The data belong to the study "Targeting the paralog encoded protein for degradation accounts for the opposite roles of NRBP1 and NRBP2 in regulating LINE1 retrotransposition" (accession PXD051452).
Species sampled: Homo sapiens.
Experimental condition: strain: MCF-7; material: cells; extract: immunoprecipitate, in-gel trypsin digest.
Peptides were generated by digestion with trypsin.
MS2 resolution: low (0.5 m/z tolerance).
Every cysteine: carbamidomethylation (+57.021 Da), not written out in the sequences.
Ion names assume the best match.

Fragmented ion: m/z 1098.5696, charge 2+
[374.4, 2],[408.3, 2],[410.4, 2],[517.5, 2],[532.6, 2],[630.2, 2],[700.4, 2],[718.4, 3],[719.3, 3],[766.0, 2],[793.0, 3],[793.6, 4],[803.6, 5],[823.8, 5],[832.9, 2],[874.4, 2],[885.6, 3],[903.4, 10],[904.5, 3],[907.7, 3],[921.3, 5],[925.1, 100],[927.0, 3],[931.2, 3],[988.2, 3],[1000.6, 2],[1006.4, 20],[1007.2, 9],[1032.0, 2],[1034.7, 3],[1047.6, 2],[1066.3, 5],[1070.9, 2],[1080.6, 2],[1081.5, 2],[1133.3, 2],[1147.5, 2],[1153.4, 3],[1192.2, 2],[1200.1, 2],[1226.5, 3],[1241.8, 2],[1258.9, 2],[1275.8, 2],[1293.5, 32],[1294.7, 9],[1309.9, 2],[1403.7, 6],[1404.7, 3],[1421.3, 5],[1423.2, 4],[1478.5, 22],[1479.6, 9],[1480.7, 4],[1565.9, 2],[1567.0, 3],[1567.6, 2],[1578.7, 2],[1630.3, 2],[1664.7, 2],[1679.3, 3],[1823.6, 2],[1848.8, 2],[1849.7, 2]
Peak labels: 925.1 (y17^2) | 1293.5 (y11) | 1478.5 (y13) | 1006.4 (y18^2) | 903.4 (b9) | 1479.6 (y13 13C) | 1294.7 (y11 13C) | 921.3 (y8) | 904.5 (b9 13C) | 718.4 (b7) | 700.4 (b7-H2O) | 1147.5 (b11) | 630.2 (y5)
Proposed sequence: ALYPSSVGQPFQGAYLE[+14.0157]INK
Reliability: fairly high
PTMs: methylation on E17 | Theoretical neutral mass: 2195.1263 Da | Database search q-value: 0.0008 | Measured neutral mass: 2195.125 Da